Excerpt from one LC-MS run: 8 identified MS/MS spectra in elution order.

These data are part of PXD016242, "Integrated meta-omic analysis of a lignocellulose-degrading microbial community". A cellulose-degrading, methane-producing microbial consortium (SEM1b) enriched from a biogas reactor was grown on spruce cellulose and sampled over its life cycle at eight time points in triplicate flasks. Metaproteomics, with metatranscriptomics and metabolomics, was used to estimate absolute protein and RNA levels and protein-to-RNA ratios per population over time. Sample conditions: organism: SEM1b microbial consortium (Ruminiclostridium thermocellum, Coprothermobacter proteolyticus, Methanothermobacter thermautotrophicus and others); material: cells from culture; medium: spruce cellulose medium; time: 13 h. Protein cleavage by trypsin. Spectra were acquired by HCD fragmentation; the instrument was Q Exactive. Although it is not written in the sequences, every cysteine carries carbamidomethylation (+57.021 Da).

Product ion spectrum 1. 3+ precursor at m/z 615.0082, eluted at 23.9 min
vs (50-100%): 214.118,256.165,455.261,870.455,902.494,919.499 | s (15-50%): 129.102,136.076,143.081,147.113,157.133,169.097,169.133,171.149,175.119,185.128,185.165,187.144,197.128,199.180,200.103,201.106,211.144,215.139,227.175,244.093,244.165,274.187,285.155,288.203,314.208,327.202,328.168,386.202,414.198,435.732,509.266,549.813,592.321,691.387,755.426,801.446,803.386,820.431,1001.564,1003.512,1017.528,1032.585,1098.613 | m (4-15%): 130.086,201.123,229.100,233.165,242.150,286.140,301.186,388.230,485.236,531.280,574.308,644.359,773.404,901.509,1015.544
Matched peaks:
147.11  y1 +K
244.17  y2 +P
592.32  y5 +HPN
691.39  y6 +V
820.43  y7 +E
919.50  y8 +V
1032.59  y9 +I
143.08  b2 +AA
256.17  b3 +I
327.20  b4 +A
455.26  b6 +AG
129.10  y1-H2O
130.09  y1-NH3
200.10  AAG internal
244.09  GAD internal
286.14  DGL internal
Candidate: AAIAAGADGLIVEVHPNPK
Chance of being right: 99%
Also possible: none
Modified residues: none | Taxon: Acetivibrio thermocellus

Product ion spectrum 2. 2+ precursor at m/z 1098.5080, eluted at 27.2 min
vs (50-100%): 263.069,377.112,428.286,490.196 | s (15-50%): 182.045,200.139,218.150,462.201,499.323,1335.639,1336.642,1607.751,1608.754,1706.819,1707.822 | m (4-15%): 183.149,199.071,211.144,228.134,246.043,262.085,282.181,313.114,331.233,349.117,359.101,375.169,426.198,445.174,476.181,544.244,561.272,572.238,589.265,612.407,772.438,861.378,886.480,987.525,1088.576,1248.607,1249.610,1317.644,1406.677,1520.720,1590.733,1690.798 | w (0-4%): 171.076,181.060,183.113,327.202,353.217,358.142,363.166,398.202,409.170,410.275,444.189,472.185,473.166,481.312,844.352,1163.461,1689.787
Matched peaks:
218.15  y2 +AK
331.23  y3 +I
428.29  y4 +P
499.32  y5 +A
612.41  y6 +L
772.44  y7 +C
886.48  y8 +N
987.53  y9 +T
1088.58  y10 +T
1248.61  y11 +C
1335.64  y12 +S
1406.68  y13 +A
1520.72  y14 +N
1607.75  y15 +S
1706.82  y16 +V
263.07  b2 +DM[Oxidation]
377.11  b3 +N
490.20  b4 +I
589.27  b5 +V
861.38  b8 +SNA
200.14  y2-H2O
410.28  y4-H2O
1590.73  y15-NH3
1689.79  y16-NH3
199.07  b2-CH4SO
313.11  b3-CH4SO
359.10  b3-H2O
426.20  b4-CH4SO
472.19  b4-H2O
473.17  b4-NH3
572.24  b5-NH3
844.35  b8-NH3
349.12  a3
462.20  a4
561.27  a5
183.15  PI-CO internal
211.14  PI internal
228.13  NI internal
262.09  M[Oxidation]N internal
282.18  LAP internal
327.20  NIV internal
353.22  APIA internal
375.17  M[Oxidation]NI internal
1249.61  y11 iso1
1336.64  y12 iso1
1608.75  y15 iso1
1690.80  y16-NH3 iso1
1707.82  y16 iso1
Candidate: DM[Oxidation]NIVSNASCTTNCLAPIAK
Chance of being right: 99%
Also possible: none
Modified residues: oxidation on M2 | Taxon: Thermoclostridium stercorarium

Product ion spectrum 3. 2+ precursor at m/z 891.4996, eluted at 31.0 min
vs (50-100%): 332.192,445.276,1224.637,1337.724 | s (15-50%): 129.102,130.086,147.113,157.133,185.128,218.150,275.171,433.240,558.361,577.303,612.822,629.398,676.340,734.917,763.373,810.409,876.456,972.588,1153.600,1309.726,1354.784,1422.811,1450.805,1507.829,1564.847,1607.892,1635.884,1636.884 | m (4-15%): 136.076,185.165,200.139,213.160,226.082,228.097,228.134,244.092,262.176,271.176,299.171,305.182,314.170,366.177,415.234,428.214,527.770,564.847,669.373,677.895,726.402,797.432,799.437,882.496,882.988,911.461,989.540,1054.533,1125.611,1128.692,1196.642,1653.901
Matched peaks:
147.11  y1 +K
218.15  y2 +A
275.17  y3 +G
332.19  y4 +G
445.28  y5 +L
558.36  y6 +I
629.40  y7 +A
972.59  y10 +PFV
1128.69  y11 +R
564.85  y11++
1354.78  y13 +PE
677.90  y13++
734.92  y14++ +N
799.44  y15++ +E
185.13  b2 +AL
314.17  b3 +E
428.21  b4 +N
810.41  b7 +PER
1054.53  b9 +PF
527.77  b9++
1153.60  b10 +V
577.30  b10++
1224.64  b11 +A
612.82  b11++
1337.72  b12 +I
1450.81  b13 +L
1507.83  b14 +G
1564.85  b15 +G
1635.88  b16 +A
129.10  y1-H2O
130.09  y1-NH3
200.14  y2-H2O
726.40  y14-NH3++
157.13  a2
1125.61  a10
1196.64  a11
1309.73  a12
1422.81  a13
1607.89  a16
882.50  prec-H2O++
882.99  prec-NH3++
226.08  EN-H2O internal
228.13  LGG internal
244.09  EN internal
299.17  LGGA internal
415.23  PFVA internal
1636.88  b16 iso1
Candidate: ALENPERPFVAILGGAK
Chance of being right: 99%
Also possible: none
Modified residues: none

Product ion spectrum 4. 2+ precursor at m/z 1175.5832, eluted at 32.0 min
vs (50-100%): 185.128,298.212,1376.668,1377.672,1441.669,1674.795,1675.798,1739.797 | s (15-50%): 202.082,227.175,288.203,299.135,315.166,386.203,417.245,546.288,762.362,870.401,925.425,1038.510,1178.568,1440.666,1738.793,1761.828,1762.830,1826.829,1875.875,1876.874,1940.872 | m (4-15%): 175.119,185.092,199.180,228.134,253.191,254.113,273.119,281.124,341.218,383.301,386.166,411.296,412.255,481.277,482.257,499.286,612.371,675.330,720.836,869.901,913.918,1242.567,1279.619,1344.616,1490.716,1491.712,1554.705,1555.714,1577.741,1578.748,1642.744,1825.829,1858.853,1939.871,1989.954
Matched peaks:
175.12  y1 +R
288.20  y2 +L
417.25  y3 +E
546.29  y4 +E
675.33  y5 +E
762.36  y6 +S
925.43  y7 +Y
1038.51  y8 +I
1242.57  y10 +GM[Oxidation]
1440.67  y12 +PT
720.84  y12++
1554.71  y13 +N
1738.79  y15 +PS
869.90  y15++
1825.83  y16 +S
1939.87  y17 +N
185.13  b2 +AI
298.21  b3 +I
411.30  b4 +I
612.37  b6 +NS
1178.57  y10-CH4SO
1279.62  y11-CH4SO
1376.67  y12-CH4SO
1490.72  y13-CH4SO
1577.74  y14-CH4SO
1674.80  y15-CH4SO
1761.83  y16-CH4SO
1875.88  y17-CH4SO
383.30  a4
281.12  NSP-H2O internal
299.14  NSP internal
315.17  INS internal
341.22  IIN internal
386.17  NSPS internal
1377.67  y12-CH4SO iso1
1441.67  y12 iso1
1491.71  y13-CH4SO iso1
1555.71  y13 iso1
1578.75  y14-CH4SO iso1
1675.80  y15-CH4SO iso1
1739.80  y15 iso1
1762.83  y16-CH4SO iso1
1876.87  y17-CH4SO iso1
Candidate: AIIINSPSNPTGM[Oxidation]IYSEEELR
Chance of being right: 99%
Also possible: none
Modified residues: oxidation on M13 | Taxon: Acetivibrio thermocellus

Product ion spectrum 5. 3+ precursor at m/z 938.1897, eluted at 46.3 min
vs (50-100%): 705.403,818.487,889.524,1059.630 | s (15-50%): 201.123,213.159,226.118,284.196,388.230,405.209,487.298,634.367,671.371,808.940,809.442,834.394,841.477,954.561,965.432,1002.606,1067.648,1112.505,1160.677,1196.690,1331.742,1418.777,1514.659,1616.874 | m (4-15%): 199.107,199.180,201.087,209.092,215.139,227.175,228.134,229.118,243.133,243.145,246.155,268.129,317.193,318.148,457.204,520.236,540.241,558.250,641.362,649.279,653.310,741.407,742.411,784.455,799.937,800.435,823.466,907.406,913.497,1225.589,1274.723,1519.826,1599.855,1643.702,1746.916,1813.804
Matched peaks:
246.16  y2 +AR
317.19  y3 +A
388.23  y4 +A
487.30  y5 +V
634.37  y6 +F
705.40  y7 +A
818.49  y8 +L
889.52  y9 +A
1002.61  y10 +I
1059.63  y11 +G
1160.68  y12 +T
1274.72  y13 +N
1331.74  y14 +G
1418.78  y15 +S
1519.83  y16 +T
1616.87  y17 +P
808.94  y17++
284.20  b3 +GII
641.36  b6 +NKD
742.41  b7 +T
841.48  b8 +V
954.56  b9 +I
1067.65  b10 +I
1196.69  b11 +E
741.41  b14++ +PTS
1599.86  y17-NH3
799.94  y17-H2O++
823.47  b8-H2O
199.11  PT internal
199.18  II-CO internal
201.12  TV internal
213.16  VI internal
215.14  IE-CO internal
227.18  II internal
228.13  IN internal
243.13  IE internal
243.15  NK internal
457.20  PTSGN internal
558.25  PTSGNT internal
800.44  y17-H2O++ iso1
809.44  y17++ iso1
Candidate: GIINKDTVIIEPTSGNTGIALAFVAAAR
Chance of being right: 99%
Also possible: none
Modified residues: none | Taxon: Acetivibrio thermocellus

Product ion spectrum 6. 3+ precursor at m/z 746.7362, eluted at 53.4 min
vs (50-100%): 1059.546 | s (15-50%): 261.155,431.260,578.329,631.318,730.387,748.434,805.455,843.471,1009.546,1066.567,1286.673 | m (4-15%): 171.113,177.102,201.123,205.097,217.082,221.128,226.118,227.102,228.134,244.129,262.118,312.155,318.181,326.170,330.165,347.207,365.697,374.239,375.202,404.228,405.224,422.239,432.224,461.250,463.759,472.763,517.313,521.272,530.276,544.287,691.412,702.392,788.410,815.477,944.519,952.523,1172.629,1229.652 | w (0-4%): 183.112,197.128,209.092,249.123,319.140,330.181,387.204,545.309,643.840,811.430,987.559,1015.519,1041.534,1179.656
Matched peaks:
261.16  y2 +NK
374.24  y3 +L
431.26  y4 +G
578.33  y5 +F
691.41  y6 +L
748.43  y7 +G
805.46  y8 +G
952.52  y9 +F
1009.55  y10 +G
1066.57  y11 +G
1179.66  y12 +I
249.12  b2 +TF
405.22  b3 +R
631.32  b5 +PE
730.39  b6 +V
365.70  b6++
843.47  b7 +L
422.24  b7++
944.52  b8 +T
472.76  b8++
1059.55  b9 +D
530.28  b9++
1172.63  b10 +I
1229.65  b11 +G
1286.67  b12 +G
643.84  b12++
244.13  y2-NH3
463.76  b8-H2O++
1041.53  b9-H2O
521.27  b9-H2O++
221.13  a2
702.39  a6
815.48  a7
171.11  IG internal
177.10  GF-CO internal
205.10  GF internal
209.09  PE-H2O internal
217.08  TD internal
227.10  PE internal
228.13  LN internal
262.12  GGF internal
312.16  LTD-H2O internal
318.18  GLF internal
319.14  GGFG internal
326.17  PEV internal
330.17  LTD internal
375.20  IGGF internal
432.22  FGLN internal
Candidate: TFRPEVLTDIGGFGGLFGLNK
Chance of being right: 99%
Also possible: none
Modified residues: none | Taxon: Acetivibrio thermocellus

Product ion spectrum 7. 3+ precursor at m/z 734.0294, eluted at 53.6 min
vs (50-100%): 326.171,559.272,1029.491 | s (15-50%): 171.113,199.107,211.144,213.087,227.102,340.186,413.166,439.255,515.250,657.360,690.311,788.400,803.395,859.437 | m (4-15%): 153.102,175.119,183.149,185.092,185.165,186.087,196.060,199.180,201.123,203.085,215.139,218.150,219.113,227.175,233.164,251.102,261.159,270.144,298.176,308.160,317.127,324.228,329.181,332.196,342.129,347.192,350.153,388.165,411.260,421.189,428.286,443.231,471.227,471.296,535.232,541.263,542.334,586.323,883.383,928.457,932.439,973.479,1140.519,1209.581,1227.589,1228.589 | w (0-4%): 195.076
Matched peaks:
218.15  y2 +AK
347.19  y3 +E
559.27  y5 +PD
690.31  y6 +M
803.40  y7 +I
932.44  y8 +E
1029.49  y9 +P
515.25  y9++
1227.59  y11 +PT
213.09  b2 +DP
326.17  b3 +I
439.26  b4 +I
586.32  b5 +F
657.36  b6 +A
788.40  b7 +M
859.44  b8 +A
973.48  b9 +N
201.12  y2-NH3
329.18  y3-H2O
541.26  y5-H2O
1209.58  y11-H2O
195.08  b2-H2O
308.16  b3-H2O
185.09  a2
298.18  a3
411.26  a4
171.11  PT-CO internal
183.15  PI-CO internal
186.09  AN internal
199.11  PT internal
199.18  II-CO internal
203.09  AM internal
211.14  PI internal
219.11  FA internal
227.10  PE internal
227.18  II internal
233.16  IF-CO internal
261.16  IF internal
317.13  MAN internal
324.23  PII internal
332.20  IFA internal
340.19  PEI internal
342.13  PDE internal
350.15  FAM internal
388.17  AMAN internal
413.17  PDEA internal
421.19  FAMA internal
471.23  PEIM internal
471.30  PIIF internal
542.33  PIIFA internal
1228.59  y11 iso1
Candidate: DPIIFAMANPTPEIMPDEAK
Chance of being right: 99%
Also possible: none
Modified residues: none | Taxon: Acetivibrio thermocellus

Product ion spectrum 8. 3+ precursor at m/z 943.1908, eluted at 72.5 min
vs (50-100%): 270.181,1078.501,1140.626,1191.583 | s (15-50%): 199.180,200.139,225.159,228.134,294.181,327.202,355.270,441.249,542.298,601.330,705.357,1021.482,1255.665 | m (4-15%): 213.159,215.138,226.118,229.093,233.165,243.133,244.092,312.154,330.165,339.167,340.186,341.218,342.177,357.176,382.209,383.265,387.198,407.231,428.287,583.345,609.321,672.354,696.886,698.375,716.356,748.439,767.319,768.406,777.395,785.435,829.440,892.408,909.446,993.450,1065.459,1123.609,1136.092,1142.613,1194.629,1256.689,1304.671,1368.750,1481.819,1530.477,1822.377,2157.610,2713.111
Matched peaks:
294.18  y2 +FK
441.25  y3 +F
542.30  y4 +T
705.36  y5 +Y
1021.48  y9
1078.50  y10 +G
1191.58  y11 +I
1304.67  y12 +I
270.18  b3 +IGV
383.27  b4 +I
609.32  b6-NH3
696.89  b13-H2O++
355.27  a4
228.13  IGG internal
312.15  DTL-H2O internal
330.17  DTL internal
339.17  IEN-H2O internal
341.22  NLI internal
357.18  IEN internal
Candidate: IGVIENLIDKVDTLIIGGGMAYTFFK
Chance of being right: 90%
Also possible: none
Modified residues: none | Taxon: Acetivibrio thermocellus